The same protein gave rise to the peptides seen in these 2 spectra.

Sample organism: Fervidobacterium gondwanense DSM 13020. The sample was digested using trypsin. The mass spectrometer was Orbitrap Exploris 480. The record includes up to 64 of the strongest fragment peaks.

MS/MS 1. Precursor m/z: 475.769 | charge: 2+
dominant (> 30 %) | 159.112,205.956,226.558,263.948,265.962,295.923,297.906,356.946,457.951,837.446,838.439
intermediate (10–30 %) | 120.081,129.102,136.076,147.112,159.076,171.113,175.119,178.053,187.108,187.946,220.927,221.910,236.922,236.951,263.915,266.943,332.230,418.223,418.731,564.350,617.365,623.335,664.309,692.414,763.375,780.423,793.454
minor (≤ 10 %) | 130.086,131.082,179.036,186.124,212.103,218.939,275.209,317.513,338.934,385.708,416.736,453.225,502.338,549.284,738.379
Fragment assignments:
147.11: y1 +K
275.21: y2 +K
332.23: y3 +G
502.34: y5 +AV
617.37: y6 +D
780.42: y7 +Y
837.45: y8 +G
171.11: b2 +IG
129.10: y1-18
130.09: y1-17
136.08: imm(Y)
Likeliest peptide: IGYDAVGKK
Chance of being right: 0.99
Competing matches: -

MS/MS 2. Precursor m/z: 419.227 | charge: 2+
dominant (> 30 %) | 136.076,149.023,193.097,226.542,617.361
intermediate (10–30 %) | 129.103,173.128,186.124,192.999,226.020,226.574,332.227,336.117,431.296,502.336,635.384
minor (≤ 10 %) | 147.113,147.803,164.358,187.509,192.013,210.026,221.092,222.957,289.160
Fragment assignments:
147.11: y1 +K
332.23: y3 +GK
431.30: y4 +V
502.34: y5 +A
617.36: y6 +D
221.09: b2 +GY
336.12: b3 +D
129.10: y1-18
193.10: a2
186.12: internal GK
136.08: imm(Y)
Likeliest peptide: GYDAVGKK
Chance of being right: 0.99
Competing matches: -

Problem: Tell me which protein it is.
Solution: Peptide/nickel transport system substrate-binding protein (SAMN02745226_00411, A0A1M7S0N2).

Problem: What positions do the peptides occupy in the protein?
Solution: IGYDAVGKK (22-30), GYDAVGKK (23-30).

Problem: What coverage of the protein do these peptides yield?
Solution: They cover 9 of 577 residues (2%).